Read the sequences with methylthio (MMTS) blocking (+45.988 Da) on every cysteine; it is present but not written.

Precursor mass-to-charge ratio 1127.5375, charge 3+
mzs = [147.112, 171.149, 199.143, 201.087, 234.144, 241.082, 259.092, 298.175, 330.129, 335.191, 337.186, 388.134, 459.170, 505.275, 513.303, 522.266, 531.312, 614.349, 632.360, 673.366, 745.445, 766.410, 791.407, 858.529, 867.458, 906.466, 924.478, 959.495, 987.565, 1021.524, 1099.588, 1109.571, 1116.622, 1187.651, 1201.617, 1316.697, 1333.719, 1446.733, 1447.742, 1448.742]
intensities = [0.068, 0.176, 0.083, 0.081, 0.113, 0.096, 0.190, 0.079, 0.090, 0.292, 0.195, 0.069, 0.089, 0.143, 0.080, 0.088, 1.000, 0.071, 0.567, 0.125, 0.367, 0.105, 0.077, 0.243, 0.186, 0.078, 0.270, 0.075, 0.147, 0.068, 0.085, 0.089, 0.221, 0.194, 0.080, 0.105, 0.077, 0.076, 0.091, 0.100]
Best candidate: VVSTLHETGPPTLDDDEEEEAEEIITPVTSK, near certain
Modified residues: none
Chemical formula: C144H230N34O59
Calculated monoisotopic mass: 3379.6042 Da
Bonds covered: 17 of 30
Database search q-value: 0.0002
Stretches of unproven order: S3-E7, P11-D14, D15-E19, P27-V28
Ion assignments:
531.312  y5
632.360  y6
745.445  y7
335.191  y3
924.478  b9
858.529  y8
1116.622  y10
1187.651  y11
259.092  internal EE
867.458  b8
171.149  a2
987.565  y9
234.144  y2
1316.697  y12
766.410  b7
1448.742  b14+i
241.082  internal EE-H2O
1447.742  b14
330.129  internal EEA
459.170  internal LDDD
1099.588  y10-NH3
199.143  b2
201.087  internal EA
1201.617  b12-H2O
513.303  y5-H2O
298.175  internal TPV
906.466  b9-H2O
614.349  y6-H2O
388.134  internal EEE
147.112  y1
1021.524  b10

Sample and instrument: The sample was sourced from Marchantia polymorpha. Protease used: trypsin. For these measurements the instrument was Orbitrap Exploris 480 and fragmentation was done by HCD.